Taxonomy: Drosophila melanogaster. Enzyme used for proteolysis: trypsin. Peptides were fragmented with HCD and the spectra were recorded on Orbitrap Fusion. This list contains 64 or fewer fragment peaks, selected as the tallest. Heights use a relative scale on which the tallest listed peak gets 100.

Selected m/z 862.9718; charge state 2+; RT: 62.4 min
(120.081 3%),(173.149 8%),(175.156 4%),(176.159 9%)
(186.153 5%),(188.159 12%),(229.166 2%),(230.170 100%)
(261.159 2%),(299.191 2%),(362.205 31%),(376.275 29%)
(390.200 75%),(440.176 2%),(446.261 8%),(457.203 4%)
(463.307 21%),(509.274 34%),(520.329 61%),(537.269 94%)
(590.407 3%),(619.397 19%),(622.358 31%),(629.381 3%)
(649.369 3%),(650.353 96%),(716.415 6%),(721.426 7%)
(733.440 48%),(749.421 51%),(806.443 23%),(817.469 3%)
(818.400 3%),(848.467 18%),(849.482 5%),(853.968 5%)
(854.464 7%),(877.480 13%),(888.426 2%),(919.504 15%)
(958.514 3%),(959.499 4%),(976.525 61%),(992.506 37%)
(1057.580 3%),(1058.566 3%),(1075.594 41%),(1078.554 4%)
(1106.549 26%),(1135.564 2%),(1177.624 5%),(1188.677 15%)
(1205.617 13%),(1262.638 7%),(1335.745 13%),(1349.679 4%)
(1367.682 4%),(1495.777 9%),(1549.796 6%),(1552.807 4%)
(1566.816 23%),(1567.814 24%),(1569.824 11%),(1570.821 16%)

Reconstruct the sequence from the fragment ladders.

Precursor at m/z 862.9718 and 2+, hence neutral mass 1723.929 Da.

y ions in order from the C-terminus, measured from water plus a proton (19.018):
y1 376.275: +357.257 = K(+229.16)
y2 463.307: +87.032 = S
y3 520.329: +57.022 = G
y4 619.397: +99.068 = V
y5 733.440: +114.043 = N
y6 848.467: +115.027 = D
y7 919.504: +71.037 = A
y8 976.525: +57.021 = G
y9 1075.594: +99.069 = V
y10 1188.677: +113.083 = L/I
y11 1335.745: +147.068 = F
Between the last y ion and the whole peptide (MH+): 389.19 = C(+57.02) with the terminal +229.16

b series, N-terminal residue first, counted from a proton (1.007):
b1 390.200: +389.193 = C(+57.02) with the terminal +229.16
b2 537.269: +147.069 = F
b3 650.353: +113.084 = L/I
b4 749.421: +99.068 = V
b5 806.443: +57.022 = G
b6 877.480: +71.037 = A
b7 992.506: +115.026 = D
b8 1106.549: +114.043 = N
b9 1205.617: +99.068 = V
b10 1262.638: +57.021 = G
b11 1349.679: +87.041 = S
End of the b ladder to MH+ - H2O: 357.25 = K(+229.16)

Match: [TMT6plex]-C[Carbamidomethyl]FIVGADNVGSK[TMT6plex], calculated mass 1723.933 Da. Caveat: nothing in these steps tells L from I.

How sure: very high
Matched peaks: Imm-F = 120.081 | cleaved tag = 230.170 | internal-FI = 261.159 | a1 = 362.205 | y1 = 376.275 | b1 = 390.200 | y2 = 463.307 | a2 = 509.274 | y3 = 520.329 | b2 = 537.269 | y4 = 619.397 | a3 = 622.358 | b3 = 650.353 | y5-17 = 716.415 | a4 = 721.426 | y5 = 733.440 | b4 = 749.421 | b5 = 806.443 | y6 = 848.467 | a6 = 849.482 | prec-18(2+) = 853.968 | prec-17(2+) = 854.464 | b6 = 877.480 | y7 = 919.504 | y8-18 = 958.514 | y8-17 = 959.499 | y8 = 976.525 | b7 = 992.506 | y9-18 = 1057.580 | y9-17 = 1058.566 | y9 = 1075.594 | a8 = 1078.554 | b8 = 1106.549 | a9 = 1177.624 | y10 = 1188.677 | b9 = 1205.617 | b10 = 1262.638 | y11 = 1335.745 | b11 = 1349.679